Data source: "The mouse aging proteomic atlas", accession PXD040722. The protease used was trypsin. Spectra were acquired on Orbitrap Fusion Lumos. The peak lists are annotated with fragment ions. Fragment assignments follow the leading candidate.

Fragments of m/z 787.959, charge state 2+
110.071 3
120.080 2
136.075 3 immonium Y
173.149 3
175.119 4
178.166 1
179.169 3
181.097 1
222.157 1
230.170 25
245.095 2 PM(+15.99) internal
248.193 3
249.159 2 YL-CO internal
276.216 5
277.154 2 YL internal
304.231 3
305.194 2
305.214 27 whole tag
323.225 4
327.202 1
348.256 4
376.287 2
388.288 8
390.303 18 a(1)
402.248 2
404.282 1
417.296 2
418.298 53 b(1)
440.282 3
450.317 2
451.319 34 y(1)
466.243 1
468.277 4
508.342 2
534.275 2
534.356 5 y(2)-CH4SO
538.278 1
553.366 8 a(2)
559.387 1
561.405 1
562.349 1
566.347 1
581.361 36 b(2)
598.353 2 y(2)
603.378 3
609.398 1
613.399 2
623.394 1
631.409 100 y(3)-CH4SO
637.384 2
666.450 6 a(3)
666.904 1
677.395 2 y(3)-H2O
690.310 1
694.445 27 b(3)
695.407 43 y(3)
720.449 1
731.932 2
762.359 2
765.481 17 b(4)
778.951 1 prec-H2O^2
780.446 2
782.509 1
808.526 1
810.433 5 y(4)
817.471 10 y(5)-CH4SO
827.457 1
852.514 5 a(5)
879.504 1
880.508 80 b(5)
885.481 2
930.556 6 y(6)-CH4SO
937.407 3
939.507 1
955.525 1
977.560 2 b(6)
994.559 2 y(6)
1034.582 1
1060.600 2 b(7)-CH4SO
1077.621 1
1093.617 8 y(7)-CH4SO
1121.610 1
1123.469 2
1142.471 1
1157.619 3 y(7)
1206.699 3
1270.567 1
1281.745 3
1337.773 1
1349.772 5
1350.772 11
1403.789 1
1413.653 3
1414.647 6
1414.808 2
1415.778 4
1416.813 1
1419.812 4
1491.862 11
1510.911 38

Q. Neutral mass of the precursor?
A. 1573.903 Da. Working: subtract the proton mass 1.00728 from the m/z, then multiply by 2.

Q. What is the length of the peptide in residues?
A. Residues: 8.

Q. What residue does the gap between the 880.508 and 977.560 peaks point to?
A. Gap 97.052: proline (P), residue mass 97.053.

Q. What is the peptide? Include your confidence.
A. (+304.21)-LYLADPM(+15.99)K(+304.21) (prob. 99%)